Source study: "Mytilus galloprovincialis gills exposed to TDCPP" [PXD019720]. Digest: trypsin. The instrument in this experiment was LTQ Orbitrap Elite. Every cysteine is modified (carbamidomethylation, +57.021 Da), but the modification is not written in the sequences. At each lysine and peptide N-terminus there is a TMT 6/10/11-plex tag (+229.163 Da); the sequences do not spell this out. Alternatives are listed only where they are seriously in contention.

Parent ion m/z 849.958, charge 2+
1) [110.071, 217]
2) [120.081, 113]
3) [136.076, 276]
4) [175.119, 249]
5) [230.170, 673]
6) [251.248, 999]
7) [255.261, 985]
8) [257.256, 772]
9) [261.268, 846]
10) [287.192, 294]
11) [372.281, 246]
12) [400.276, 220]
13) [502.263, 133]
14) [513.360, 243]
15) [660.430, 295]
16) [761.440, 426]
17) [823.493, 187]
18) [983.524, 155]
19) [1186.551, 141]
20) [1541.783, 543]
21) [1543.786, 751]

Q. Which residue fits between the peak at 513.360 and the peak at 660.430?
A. The peaks are 147.070 apart, matching phenylalanine (F) with residue mass 147.068.

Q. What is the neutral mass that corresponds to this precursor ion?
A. 1697.901 Da [(m/z − 1.00728) × 2].

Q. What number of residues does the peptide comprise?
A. Its length is 12 residues.

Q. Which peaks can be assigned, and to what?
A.
175.119  y1
502.263  y4
1186.551  y9
287.192  b1
400.276  b2
513.360  b3
660.430  b4
823.493  b5
983.524  b6
372.281  a2
120.081  imm. F
136.076  imm. Y
230.170  whole tag

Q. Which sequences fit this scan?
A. GILFYCITPTER (confidence 0.99)

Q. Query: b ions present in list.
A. b1, b2, b3, b4, b5 and b6.